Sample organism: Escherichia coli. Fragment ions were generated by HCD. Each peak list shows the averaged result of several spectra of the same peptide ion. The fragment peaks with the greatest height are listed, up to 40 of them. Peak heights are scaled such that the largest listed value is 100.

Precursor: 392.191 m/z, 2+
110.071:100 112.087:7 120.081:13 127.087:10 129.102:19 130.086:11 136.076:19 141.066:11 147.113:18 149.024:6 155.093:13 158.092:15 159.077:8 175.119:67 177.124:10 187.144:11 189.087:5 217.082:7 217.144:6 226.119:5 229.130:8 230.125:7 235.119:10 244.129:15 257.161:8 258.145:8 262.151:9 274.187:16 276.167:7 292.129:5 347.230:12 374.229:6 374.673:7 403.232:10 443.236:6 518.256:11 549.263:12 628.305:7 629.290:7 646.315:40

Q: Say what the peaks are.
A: 110.07 (imm H), 112.09 (imm R-NH3), 141.07 (int(SA-H2O)), 158.09 (y1-NH3), 159.08 (int(SA)), 175.12 (y1), 189.09 (int(ES-CO)), 217.08 (int(ES)), 235.12 (b2), 262.15 (y2), 549.26 (y5), 628.31 (y6-H2O), 629.29 (y6-NH3), 646.32 (y6)

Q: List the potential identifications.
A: {"HPSAESR": 0.98}

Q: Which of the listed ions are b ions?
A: b2.

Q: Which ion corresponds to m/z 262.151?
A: m/z 262.151 = y2; the last 2 residues (SR), charge 1+.

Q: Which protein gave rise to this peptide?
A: Membrane-bound lytic murein transglycosylase C (mltC, P0C066), residues 337 to 343.

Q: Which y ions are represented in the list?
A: y1, y2, y5 and y6.